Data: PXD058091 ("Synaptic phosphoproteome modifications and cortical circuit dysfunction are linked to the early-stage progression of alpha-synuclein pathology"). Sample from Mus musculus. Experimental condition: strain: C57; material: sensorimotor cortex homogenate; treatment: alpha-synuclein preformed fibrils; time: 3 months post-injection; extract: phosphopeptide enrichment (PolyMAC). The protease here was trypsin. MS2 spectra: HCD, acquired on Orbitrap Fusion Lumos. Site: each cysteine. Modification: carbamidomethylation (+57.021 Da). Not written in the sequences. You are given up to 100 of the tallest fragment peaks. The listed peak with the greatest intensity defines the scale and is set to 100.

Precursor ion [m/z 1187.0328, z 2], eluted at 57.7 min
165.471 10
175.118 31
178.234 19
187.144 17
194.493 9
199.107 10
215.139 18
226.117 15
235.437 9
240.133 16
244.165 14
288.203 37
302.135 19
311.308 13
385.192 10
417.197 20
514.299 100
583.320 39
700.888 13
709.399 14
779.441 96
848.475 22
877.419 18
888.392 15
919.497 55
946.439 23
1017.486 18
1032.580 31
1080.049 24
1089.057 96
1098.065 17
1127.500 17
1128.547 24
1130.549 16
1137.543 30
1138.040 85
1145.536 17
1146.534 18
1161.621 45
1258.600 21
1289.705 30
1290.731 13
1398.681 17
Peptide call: TLSDVEDQKELAS[Phospho]PVS[Phospho]PELR
Probability: 99%
Other candidates: -
Modifications: phosphorylation on S13 and phosphorylation on S16
Elemental formula: C94H159N25O42P2
Monoisotopic mass: 2372.0550 Da
Precursor error: -1.7 ppm
Intensity explained: 53%
Cleavages seen: 9 of 19
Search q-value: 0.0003
Measured neutral mass: 2372.051 Da
Order taken from the database: T1-L2, S3-D4, V5-Q8, K9-E10, A12-S13, P14-S16, P17-E18
Annotation: 175.118 y1, 187.144 a2, 215.139 b2, 288.203 y2, 302.135 internal SDV, 417.197 b4, 514.299 y4, 583.320 y5-H3PO4, 779.441 y7-H3PO4, 877.419 y7, 888.392 b8, 946.439 y8-H3PO4, 1017.486 y9-H3PO4, 1130.549 y10-H3PO4, 1138.040 precursor-H3PO4²⁺, 1145.536 b10, 1146.534 b10+i, 1258.600 b11, 1398.681 b13-H3PO4